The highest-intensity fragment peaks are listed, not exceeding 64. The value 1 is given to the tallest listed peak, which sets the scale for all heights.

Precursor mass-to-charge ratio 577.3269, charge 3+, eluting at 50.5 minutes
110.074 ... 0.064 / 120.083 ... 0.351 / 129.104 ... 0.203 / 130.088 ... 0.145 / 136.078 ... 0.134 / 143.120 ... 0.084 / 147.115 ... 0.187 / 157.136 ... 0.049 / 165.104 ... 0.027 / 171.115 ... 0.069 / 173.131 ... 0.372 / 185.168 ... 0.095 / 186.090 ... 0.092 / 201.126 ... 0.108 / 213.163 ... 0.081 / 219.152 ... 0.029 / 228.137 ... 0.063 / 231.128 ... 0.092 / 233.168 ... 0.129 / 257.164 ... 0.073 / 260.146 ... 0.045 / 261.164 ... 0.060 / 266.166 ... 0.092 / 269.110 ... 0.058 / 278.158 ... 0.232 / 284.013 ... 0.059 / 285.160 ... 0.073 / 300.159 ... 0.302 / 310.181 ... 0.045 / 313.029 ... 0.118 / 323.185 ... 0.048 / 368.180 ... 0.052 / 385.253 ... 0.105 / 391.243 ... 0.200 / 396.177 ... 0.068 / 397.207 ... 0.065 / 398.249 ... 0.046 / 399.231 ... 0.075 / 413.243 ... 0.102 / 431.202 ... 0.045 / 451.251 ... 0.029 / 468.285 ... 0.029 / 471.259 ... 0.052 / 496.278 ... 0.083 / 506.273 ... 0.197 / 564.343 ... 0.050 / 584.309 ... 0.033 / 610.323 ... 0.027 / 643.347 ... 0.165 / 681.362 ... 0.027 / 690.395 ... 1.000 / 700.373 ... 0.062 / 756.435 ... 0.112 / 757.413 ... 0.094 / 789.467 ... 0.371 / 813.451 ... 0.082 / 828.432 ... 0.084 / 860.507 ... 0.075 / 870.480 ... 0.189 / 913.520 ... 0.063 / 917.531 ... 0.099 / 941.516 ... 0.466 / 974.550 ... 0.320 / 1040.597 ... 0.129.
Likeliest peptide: KHMVFLGGAVLADIMK (99%)
Modified residues: none | Theoretical neutral mass: 1728.9419 Da | Intensity explained: 77% | Cleavages seen: 13 of 15 | Source protein: Actin-related protein 2 (ACTR2, P61160) | Residues: 351-366 | Measured neutral mass: 1728.959 Da | Residues whose order the peaks leave open: K1-H2, L11-A12
Peaks accounted for:
y1: 147.115
y2: 278.158
y3: 391.243
y4: 506.273
y6: 690.395
y7: 789.467
y8: 860.507
y9: 917.531
y10: 974.550
b2: 266.166
b3: 397.207
b4: 496.278
b5: 643.347
b6: 756.435
b7: 813.451
b8: 870.480
b9: 941.516
b9^2+: 471.259
b10: 1040.597
y1-18: 129.104
y1-17: 130.088
y2-18: 260.146
a4: 468.285
a9: 913.520
int(LG-28): 143.120
int(LG): 171.115
int(VL-28): 185.168
int(GGA): 186.090
int(VL): 213.163
int(LGG): 228.137
int(FL-28): 233.168
int(FL): 261.164
int(HM): 269.110
int(GGAV): 285.160
int(LAD): 300.159
int(HMV): 368.180
int(VLAD): 399.231
int(ADIM): 431.202
Imm-H: 110.074
Imm-F: 120.083

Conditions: Organism(s): Homo sapiens. Proteins were cut into peptides with trypsin. For these spectra the fragmentation method was HCD.